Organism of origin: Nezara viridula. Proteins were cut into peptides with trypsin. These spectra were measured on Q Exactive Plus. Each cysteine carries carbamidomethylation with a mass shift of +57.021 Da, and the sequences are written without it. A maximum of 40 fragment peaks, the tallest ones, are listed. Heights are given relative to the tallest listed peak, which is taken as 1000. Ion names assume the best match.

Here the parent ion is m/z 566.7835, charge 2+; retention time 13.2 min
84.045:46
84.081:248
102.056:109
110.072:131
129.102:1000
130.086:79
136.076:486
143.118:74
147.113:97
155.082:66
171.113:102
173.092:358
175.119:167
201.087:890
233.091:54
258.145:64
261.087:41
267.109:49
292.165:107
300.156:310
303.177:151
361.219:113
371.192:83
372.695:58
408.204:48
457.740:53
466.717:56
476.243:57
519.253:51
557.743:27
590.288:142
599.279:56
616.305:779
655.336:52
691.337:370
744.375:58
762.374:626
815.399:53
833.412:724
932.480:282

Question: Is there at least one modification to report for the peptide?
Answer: Nope.

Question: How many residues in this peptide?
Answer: 11 residues long.

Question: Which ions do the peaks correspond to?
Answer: 175.119: y1, 361.219: y3, 476.243: y4, 590.288: y5, 691.337: y6, 762.374: y7, 833.412: y8, 932.480: y9, 201.087: b2, 300.156: b3, 371.192: b4, 815.399: y8-18, 408.204: y8-18^2, 457.740: y9-18^2, 173.092: a2, 143.118: int. VA-28, 171.113: int. VA, 84.045: imm(E-18), 102.056: imm(E)

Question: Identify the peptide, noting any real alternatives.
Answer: AEVAATNDSVR - 99%